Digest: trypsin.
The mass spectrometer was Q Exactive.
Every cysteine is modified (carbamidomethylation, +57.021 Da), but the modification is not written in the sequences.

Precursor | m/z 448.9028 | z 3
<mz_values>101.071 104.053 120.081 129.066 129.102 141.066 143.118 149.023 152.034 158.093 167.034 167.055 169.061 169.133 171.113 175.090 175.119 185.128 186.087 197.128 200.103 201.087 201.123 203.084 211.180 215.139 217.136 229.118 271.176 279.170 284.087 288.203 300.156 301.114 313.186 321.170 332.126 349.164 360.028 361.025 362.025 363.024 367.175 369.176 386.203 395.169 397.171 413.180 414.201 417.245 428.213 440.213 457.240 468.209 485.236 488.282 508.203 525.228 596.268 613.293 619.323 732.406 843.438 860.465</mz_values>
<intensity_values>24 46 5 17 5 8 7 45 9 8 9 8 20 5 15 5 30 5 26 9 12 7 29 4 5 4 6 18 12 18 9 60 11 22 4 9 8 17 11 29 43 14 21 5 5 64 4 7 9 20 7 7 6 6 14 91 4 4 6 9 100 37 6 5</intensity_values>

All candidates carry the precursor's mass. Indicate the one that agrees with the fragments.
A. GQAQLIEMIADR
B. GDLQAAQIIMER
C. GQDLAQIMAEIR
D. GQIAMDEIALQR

Choice C (GQDLAQIMAEIR). Looking at matched b and y ions, we get 2 for A, 4 for B, 12 for C and 2 for D.

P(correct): 0.99
Peak assignments:
imm. Q	101.071
imm. M	104.053
a2	158.093
b2-17	169.061
MA-28 internal	175.090
y1	175.119
LA internal	185.128
b2	186.087
AQ internal	200.103
AE internal	201.087
DL-28 internal	201.123
MA internal	203.084
DL internal	229.118
y2-17	271.176
b3-17	284.087
y2	288.203
DLA internal	300.156
b3	301.114
LAQ internal	313.186
MAE internal	332.126
a4	386.203
b4-17	397.171
b4	414.201
y3	417.245
QDLA internal	428.213
a5	457.240
b5-17	468.209
b5	485.236
y4	488.282
b6-17	596.268
b6	613.293
y5	619.323
y6	732.406
y7-17	843.438
y7	860.465